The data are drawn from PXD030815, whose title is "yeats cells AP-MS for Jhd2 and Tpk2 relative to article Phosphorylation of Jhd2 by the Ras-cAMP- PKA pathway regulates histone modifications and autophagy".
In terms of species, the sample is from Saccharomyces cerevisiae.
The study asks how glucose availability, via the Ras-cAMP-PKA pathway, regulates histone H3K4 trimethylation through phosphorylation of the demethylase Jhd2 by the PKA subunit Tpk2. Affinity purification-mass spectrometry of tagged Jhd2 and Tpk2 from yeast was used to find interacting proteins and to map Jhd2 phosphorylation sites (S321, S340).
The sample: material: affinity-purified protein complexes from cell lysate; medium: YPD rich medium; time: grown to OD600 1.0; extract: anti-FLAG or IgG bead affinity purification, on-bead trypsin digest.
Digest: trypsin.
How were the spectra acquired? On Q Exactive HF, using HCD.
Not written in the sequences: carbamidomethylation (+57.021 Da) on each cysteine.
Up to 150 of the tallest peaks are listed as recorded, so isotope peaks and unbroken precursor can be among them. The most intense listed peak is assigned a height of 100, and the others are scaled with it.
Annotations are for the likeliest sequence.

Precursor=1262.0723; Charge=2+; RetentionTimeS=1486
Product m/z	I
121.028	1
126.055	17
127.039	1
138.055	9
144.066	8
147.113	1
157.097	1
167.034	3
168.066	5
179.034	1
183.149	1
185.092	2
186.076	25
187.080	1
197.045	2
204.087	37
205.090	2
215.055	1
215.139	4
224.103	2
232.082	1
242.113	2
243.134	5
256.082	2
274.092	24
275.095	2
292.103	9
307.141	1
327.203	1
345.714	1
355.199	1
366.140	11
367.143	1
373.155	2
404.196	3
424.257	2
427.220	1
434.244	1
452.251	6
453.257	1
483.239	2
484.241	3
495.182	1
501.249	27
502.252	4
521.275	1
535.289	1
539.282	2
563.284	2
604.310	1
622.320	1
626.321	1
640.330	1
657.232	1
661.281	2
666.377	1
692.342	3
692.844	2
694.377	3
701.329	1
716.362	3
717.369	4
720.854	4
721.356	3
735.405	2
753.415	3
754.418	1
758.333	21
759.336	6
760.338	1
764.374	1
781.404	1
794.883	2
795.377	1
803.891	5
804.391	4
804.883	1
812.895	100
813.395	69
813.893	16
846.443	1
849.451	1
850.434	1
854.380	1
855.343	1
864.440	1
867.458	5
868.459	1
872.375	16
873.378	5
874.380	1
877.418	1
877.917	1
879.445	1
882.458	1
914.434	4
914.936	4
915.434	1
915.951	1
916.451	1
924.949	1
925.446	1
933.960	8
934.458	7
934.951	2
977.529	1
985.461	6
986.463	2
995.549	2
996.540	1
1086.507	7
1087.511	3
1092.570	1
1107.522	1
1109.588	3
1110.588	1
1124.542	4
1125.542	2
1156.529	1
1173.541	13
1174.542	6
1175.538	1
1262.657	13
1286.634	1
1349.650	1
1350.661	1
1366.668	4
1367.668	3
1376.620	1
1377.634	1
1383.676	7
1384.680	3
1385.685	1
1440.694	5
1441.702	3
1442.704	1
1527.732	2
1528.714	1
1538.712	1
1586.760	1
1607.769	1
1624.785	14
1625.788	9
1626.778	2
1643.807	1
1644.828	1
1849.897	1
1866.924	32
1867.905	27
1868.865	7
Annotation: 404.196 -> y(3) +PCK; 501.249 -> y(4) +P; 661.281 -> y(5) +C; 758.333 -> y(6) +P; 872.375 -> y(7) +N; 985.461 -> y(8) +I; 1086.507 -> y(9) +T; 1173.541 -> y(10) +S; 1383.676 -> y(12) +PI; 692.342 -> y(12)^2; 1440.694 -> y(13) +G; 720.854 -> y(13)^2; 1527.732 -> y(14) +S; 1624.785 -> y(15) +P; 812.895 -> y(15)^2; 877.418 -> y(16)^2 +E; 243.134 -> b(2) +LE; 484.241 -> b(5) +PSG; 694.377 -> b(7) +PI; 781.404 -> b(8) +S; 882.458 -> b(9) +T; 995.549 -> b(10) +I; 1109.588 -> b(11) +N; 1366.668 -> b(13) +PC; 483.239 -> y(4)-H2O; 855.343 -> y(7)-NH3; 803.891 -> y(15)-H2O^2; 563.284 -> b(6)-H2O; 977.529 -> b(10)-H2O; 1349.650 -> b(13)-NH3; 215.139 -> a(2); 753.415 -> a(8); 138.055 -> oxonium HexNAc fragment; 144.066 -> oxonium HexNAc fragment; 168.066 -> oxonium HexNAc-2H2O; 186.076 -> oxonium HexNAc-H2O; 204.087 -> oxonium HexNAc; 274.092 -> oxonium NeuAc-H2O; 292.103 -> oxonium NeuAc; 366.140 -> oxonium HexHexNAc; 933.960 -> Y0^2; 1866.924 -> Y0; 157.097 -> int. PS-CO; 185.092 -> int. PS; 224.103 -> int. PSG-H2O; 242.113 -> int. PSG; 355.199 -> int. SGPI; 452.251 -> int. PSGPI; 539.282 -> int. PSGPIS; 187.080 -> oxonium HexNAc-H2O isotope; 205.090 -> oxonium HexNAc isotope; 275.095 -> oxonium NeuAc-H2O isotope; 367.143 -> oxonium HexHexNAc isotope; 453.257 -> int. PSGPI isotope; 502.252 -> y(4) isotope; 692.844 -> y(12)^2 isotope; 721.356 -> y(13)^2 isotope; 754.418 -> a(8) isotope; 759.336 -> y(6) isotope; 760.338 -> y(6) 2nd isotope; 804.391 -> y(15)-H2O^2 isotope; 813.395 -> y(15)^2 isotope; 813.893 -> y(15)^2 2nd isotope; 873.378 -> y(7) isotope; 874.380 -> y(7) 2nd isotope; 877.917 -> y(16)^2 isotope; 934.458 -> Y0^2 isotope; 986.463 -> y(8) isotope; 1087.511 -> y(9) isotope; 1110.588 -> b(11) isotope; 1174.542 -> y(10) isotope; 1175.538 -> y(10) 2nd isotope; 1350.661 -> b(13)-NH3 isotope; 1367.668 -> b(13) isotope; 1384.680 -> y(12) isotope; 1385.685 -> y(12) 2nd isotope; 1441.702 -> y(13) isotope; 1442.704 -> y(13) 2nd isotope; 1625.788 -> y(15) isotope; 1626.778 -> y(15) 2nd isotope
Best candidate: LEPSGPISTINPCPPCK with O-linked sugar of composition HexNAc1Hex1NeuAc1 (+656.228 Da); the site is not settled
Probability correct: 90%